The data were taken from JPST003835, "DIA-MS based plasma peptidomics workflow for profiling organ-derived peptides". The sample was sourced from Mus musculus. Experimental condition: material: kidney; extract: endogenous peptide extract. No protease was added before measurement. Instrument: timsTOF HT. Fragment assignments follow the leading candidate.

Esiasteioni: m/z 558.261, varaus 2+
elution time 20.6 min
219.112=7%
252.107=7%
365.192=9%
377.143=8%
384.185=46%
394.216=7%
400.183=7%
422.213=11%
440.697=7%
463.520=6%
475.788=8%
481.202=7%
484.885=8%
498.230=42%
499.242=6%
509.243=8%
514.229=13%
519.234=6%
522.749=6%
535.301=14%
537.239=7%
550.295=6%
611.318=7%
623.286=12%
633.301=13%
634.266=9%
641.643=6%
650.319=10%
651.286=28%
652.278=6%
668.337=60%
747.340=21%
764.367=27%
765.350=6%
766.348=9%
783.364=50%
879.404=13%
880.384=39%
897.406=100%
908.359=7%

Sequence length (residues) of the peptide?
It contains 10 residues.

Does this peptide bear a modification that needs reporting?
No, none to report.

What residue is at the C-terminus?
Aspartate (D)

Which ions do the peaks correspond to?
{"219.112": "b(2)", "365.192": "internal LNH", "377.143": "internal FND", "384.185": "y(3)", "400.183": "internal NDGL", "422.213": "internal GLNH", "440.697": "y(8)-NH3^2", "481.202": "y(4)-NH3", "498.230": "y(4)", "514.229": "y(9)-NH3^2", "611.318": "y(5)", "650.319": "y(6)-H2O", "668.337": "y(6)", "765.350": "y(7)-H2O", "783.364": "y(7)", "879.404": "y(8)-H2O", "880.384": "y(8)-NH3", "897.406": "y(8)"}

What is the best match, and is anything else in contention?
AFNDGLNHLD (0.99)

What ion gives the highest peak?
m/z 897.406, ion y(8), the last 8 residues (NDGLNHLD), charge 1+.